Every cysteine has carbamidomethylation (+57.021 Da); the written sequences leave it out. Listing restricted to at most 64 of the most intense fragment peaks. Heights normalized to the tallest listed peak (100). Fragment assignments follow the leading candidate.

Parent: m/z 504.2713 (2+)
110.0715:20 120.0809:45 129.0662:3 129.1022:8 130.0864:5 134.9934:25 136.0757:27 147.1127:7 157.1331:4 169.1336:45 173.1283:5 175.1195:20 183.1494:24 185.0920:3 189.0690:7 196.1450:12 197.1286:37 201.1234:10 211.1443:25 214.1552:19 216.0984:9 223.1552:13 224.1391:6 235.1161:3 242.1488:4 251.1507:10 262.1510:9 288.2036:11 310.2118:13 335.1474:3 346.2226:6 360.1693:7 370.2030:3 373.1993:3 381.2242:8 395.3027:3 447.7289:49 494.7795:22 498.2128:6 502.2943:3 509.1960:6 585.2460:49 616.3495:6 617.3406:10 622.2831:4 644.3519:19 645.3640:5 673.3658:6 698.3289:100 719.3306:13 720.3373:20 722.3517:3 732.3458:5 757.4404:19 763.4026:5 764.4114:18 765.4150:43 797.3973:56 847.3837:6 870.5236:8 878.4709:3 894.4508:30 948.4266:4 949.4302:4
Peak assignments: imm Y 136.08 | int(PV-28) 169.13 | int(LS-28) 173.13 | y1 175.12 | a2 183.15 | int(PV) 197.13 | int(LS) 201.12 | b2 211.14 | b3 310.21 | y2 335.15 | y7^2 447.73 | y3 498.21 | y4 585.25 | y5 698.33 | int(PVLSYC) 720.34 | y6 797.40 | y7 894.45
ID: LPVLSYCR
Confidence: 0.99
Modified residues: only the fixed ones | Molecular formula: C45H74N12O12S | Mass error: +1.1 ppm | Source protein: Phosphatidylinositol-3,5-bisphosphate 3-phosphatase MTMR6 (Mtmr6, Q8VE11) | Protein's organism: Mus musculus | Observed mass: 1006.528 Da | Order not fixed by the main ion series: none

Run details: The sample derives from Mus musculus. Experimental condition: material: primary myoblasts; genotype: floxed control (Tnf flox); time: 2 days differentiation; extract: nuclear protein fraction. Proteolysis: trypsin. Setup: Orbitrap Exploris 480, HCD.